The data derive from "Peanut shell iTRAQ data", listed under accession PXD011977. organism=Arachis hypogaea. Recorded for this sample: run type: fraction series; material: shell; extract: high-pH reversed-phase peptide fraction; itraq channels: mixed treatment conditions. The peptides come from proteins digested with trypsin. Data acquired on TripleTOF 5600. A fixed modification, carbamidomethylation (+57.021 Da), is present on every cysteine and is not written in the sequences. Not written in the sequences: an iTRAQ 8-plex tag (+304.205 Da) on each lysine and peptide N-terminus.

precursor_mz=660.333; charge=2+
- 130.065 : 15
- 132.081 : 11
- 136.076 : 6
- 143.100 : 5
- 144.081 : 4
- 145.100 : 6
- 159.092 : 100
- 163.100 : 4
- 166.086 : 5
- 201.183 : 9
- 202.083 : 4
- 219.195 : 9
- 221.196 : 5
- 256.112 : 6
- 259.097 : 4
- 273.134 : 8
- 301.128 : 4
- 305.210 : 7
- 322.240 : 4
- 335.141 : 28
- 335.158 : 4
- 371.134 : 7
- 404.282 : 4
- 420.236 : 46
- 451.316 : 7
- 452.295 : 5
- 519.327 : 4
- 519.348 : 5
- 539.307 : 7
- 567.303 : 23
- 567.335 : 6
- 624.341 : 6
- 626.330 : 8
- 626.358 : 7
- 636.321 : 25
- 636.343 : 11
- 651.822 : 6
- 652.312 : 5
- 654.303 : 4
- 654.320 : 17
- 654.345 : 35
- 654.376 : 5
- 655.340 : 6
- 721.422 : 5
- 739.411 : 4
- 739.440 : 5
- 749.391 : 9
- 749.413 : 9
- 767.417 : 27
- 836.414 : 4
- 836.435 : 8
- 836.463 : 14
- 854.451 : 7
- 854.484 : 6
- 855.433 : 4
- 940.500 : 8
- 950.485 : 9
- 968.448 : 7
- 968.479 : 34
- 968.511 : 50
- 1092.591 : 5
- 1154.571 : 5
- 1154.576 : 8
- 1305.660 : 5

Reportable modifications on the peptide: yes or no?
No, nothing to report.

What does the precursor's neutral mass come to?
1318.651 Da; that is (m/z − 1.00728) times 2.

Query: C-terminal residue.
F (phenylalanine).

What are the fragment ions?
159.09 immonium W | 166.09 y1 | 202.08 int(SN) | 273.13 int(NW-28) | 301.13 int(NW) | 305.21 intact tag | 420.24 b1 | 539.31 a2 | 567.30 b2 | 626.33 a3 | 636.32 b3-18 | 651.82 prec-17^2 | 654.35 b3 | 749.41 b4-18 | 767.42 b4 | 836.44 b5-18 | 854.45 b5 | 940.50 a6 | 950.49 b6-18 | 968.51 b6 | 1154.58 b7

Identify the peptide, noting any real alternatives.
DFSISNWF, 99%

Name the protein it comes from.
Plastid transcriptionally active 6 (Ahy_A08g038189, A0A445BSV8), residues 321 to 328.

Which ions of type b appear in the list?
b1, b2, b3, b4, b5, b6 and b7.

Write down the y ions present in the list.
y1.